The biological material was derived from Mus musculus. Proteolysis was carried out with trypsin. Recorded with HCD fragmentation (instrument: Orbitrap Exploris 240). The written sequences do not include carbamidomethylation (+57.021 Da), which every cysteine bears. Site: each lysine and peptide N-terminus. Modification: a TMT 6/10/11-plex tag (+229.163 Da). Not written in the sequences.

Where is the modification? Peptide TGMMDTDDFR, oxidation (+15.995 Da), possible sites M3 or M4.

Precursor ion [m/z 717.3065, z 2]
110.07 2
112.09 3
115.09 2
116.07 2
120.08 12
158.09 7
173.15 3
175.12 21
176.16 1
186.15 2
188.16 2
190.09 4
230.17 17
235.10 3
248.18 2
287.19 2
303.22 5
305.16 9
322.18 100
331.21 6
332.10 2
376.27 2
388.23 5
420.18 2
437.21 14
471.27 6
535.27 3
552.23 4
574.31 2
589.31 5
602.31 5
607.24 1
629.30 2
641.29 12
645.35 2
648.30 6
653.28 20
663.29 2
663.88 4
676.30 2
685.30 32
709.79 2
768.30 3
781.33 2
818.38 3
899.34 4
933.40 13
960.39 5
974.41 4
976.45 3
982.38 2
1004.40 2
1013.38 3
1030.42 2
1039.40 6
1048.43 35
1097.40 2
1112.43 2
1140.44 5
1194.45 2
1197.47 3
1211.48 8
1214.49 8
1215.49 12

The modified site is M3, giving TGM[Oxidation]MDTDDFR. A modification at M3 accounts for b3 at 535.27 and y7 at 899.34, whereas one at M4 does not.

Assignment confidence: 99%
Ion assignments:
175.12	y1
322.18	y2
437.21	y3
552.23	y4
653.28	y5
768.30	y6
899.34	y7
331.21	b1
388.23	b2
535.27	b3
781.33	b5
1112.43	b8
158.09	y1-NH3
305.16	y2-NH3
420.18	y3-NH3
982.38	y8-CH4SO
1039.40	y9-CH4SO
471.27	b3-CH4SO
602.31	b4-CH4SO
648.30	b4-H2O
818.38	b6-CH4SO
933.40	b7-CH4SO
1048.43	b8-CH4SO
303.22	a1
685.30	p-CH4SO²⁺
332.10	int(DTD)
112.09	immonium R-NH3
120.08	immonium F
230.17	whole tag